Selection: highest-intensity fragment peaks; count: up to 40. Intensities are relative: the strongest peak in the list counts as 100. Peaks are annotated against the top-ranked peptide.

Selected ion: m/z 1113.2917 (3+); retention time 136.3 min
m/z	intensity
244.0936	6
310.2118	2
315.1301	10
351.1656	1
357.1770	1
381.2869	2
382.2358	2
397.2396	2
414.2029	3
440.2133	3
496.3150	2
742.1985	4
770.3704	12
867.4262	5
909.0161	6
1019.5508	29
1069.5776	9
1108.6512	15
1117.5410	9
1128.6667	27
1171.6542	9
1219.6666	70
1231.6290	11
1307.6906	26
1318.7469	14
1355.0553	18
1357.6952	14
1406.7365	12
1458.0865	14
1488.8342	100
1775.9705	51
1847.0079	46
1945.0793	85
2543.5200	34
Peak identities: 1488.83 y16; 1219.67 y13; 1775.97 y19; 1847.01 y20; 1019.55 y11; 1318.75 y14; 770.37 b7; 315.13 b3; 1171.65 y25²⁺; 244.09 b2; 414.20 b4; 310.21 int PLV; 357.18 int ENI
Rank 1: DQAVENILLSPLVVASSLGLVSLGGKATTASQAK (90%)
Mods: none
Formula: C146H253N39O49
Mass error: +0.8 ppm
Bonds covered: 11 of 33
Protein match: Serpin H1 (Serpinh1, P19324)
Protein's organism: Mus musculus
Neutral mass: 3336.853 Da
Order not shown by the fragments: D1-Q2, E5-I7, S10-V14, S16-L18, G19-L20, S22-L23, G24-K34

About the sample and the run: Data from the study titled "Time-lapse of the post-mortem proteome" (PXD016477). The sample under study is from Mus musculus. The sample: strain: CBB6F1; material: mandible (dentary); genotype: wild type; treatment: post-mortem at 21 °C; time: 24 h post-mortem. Proteins were proteolysed with trypsin. Measurements were performed with Q Exactive as the instrument.